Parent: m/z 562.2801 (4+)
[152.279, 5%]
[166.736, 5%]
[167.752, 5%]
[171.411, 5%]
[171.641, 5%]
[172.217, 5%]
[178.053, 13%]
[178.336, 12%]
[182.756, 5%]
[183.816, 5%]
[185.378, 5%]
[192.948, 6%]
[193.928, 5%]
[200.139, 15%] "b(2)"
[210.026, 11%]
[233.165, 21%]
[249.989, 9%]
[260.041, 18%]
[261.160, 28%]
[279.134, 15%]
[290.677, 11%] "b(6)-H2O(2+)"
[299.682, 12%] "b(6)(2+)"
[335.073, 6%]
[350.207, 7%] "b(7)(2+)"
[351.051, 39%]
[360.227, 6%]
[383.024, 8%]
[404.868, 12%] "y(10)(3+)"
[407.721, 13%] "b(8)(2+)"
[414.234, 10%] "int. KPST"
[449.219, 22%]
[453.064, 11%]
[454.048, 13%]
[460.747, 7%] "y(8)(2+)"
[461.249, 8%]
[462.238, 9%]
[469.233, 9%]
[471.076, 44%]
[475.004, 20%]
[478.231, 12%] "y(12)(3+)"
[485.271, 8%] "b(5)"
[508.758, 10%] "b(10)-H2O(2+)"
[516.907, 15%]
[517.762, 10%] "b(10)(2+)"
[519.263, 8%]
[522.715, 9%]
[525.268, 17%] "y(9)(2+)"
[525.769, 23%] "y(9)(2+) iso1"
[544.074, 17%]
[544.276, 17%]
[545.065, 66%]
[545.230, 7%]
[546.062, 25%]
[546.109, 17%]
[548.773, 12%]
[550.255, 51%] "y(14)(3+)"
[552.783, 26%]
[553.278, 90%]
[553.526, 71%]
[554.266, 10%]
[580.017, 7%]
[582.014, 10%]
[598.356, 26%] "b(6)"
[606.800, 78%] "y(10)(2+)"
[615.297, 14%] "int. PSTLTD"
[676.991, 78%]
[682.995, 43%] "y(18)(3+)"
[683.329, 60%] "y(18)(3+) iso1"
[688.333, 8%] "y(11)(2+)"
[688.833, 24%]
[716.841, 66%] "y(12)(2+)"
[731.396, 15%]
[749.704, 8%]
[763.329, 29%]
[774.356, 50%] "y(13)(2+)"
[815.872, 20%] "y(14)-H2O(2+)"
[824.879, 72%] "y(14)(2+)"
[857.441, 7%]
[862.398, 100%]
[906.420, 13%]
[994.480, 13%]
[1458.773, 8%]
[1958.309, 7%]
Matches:
- AKPSTLTDGYYETSIHSFTK	strong
Modifications: none
Elemental formula: C101H152N24O34
Monoisotopic mass: 2245.0903 Da
Precursor error: +0.5 ppm
Bonds covered: 9 of 19
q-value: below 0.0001
Species: Staphylococcus aureus
Measured neutral mass: 2245.091 Da
Stretches of unproven order: A1-K2, P3-T5, T13-K20

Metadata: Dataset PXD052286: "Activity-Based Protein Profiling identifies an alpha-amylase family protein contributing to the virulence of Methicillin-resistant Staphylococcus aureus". Sample organism: Staphylococcus aureus. Experimental condition: strain: USA300 JE2; material: cells; medium: tryptic soy agar with 100 mM MgCl2; time: 24 h growth; extract: streptavidin enrichment of probe-labelled proteins. Digestion protease: trypsin. Tandem mass spectra were obtained on LTQ Orbitrap by means of CID fragmentation.